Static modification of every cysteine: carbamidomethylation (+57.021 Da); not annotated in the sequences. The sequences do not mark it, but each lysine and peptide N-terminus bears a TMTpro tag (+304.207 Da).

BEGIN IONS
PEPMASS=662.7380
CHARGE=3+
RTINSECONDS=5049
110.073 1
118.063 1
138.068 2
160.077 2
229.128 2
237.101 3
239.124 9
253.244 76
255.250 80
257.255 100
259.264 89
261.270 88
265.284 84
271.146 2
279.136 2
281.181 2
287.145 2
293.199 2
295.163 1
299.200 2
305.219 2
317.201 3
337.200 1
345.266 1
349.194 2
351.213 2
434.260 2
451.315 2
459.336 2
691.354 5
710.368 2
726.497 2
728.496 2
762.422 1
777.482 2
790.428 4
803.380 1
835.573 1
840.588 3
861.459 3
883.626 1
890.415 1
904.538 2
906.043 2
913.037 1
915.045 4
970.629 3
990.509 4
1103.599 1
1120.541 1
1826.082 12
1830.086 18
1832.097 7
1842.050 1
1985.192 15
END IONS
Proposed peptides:
- EQEVAELKK (90%)
Explained intensity: 3%
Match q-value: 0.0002
Protein: Myosin-10 (Myh10, A0A8C2MF92)
Location: 1204-1212
Neutral mass: 1985.192 Da
Interpreted peaks: 691.354 (b_3), 990.509 (b_6), 790.428 (b_4), 861.459 (b_5), 434.260 (b_1), 451.315 (y_1), 1103.599 (b_7), 883.626 (y_2)

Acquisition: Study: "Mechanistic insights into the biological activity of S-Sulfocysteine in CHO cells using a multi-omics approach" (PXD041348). The sample under study is from Cricetulus griseus. Sample conditions: run type: fraction series; strain: CHO-K1 GS; material: cells; extract: tryptic peptides, high pH reversed-phase fraction; fraction: fraction 2. Peptides were produced with trypsin as the protease. Source instrument: timsTOF Pro.